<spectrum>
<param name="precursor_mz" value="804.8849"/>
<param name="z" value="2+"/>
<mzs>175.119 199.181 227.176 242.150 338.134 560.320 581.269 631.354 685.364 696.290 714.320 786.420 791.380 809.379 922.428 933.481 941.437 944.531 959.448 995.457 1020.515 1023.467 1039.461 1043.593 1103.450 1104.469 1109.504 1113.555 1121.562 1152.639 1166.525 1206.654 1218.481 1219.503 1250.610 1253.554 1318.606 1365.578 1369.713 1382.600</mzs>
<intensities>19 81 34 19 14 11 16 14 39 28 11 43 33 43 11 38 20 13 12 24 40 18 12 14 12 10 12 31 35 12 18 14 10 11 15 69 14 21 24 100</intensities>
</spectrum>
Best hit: LIESGNWLDRDQY (0.99)
Modifications: none; Elemental formula: C71H105N19O24; Calculated mass: 1607.7580 Da; Share of listed intensity explained: 44%; Bonds covered: 8 of 12; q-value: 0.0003; Source protein: Gamma-glutamylcyclotransferase family protein (HWQ14_02410, A0A7H8U9R2); Observed mass: 1607.755 Da
Fragment annotation:
199.181: a2
227.176: b2
581.269: y4
696.290: y5
809.379: y6
995.457: y7
1109.504: y8
1166.525: y9
1253.554: y10
1365.578: y11-NH3
1382.600: y11

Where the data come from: Sample organism: Enterobacter cloacae. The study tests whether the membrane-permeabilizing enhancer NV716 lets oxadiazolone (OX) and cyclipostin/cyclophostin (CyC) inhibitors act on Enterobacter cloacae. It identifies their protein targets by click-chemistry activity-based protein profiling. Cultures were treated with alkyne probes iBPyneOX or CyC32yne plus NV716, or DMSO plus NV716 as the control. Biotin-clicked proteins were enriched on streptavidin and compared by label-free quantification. The sample: strain: ATCC 23355; material: cell lysate; extract: streptavidin enrichment of click-labelled proteins. Digest: trypsin. MS used: Q Exactive Plus. Where isotope peaks gave a fragment's charge, it was converted to its singly charged m/z.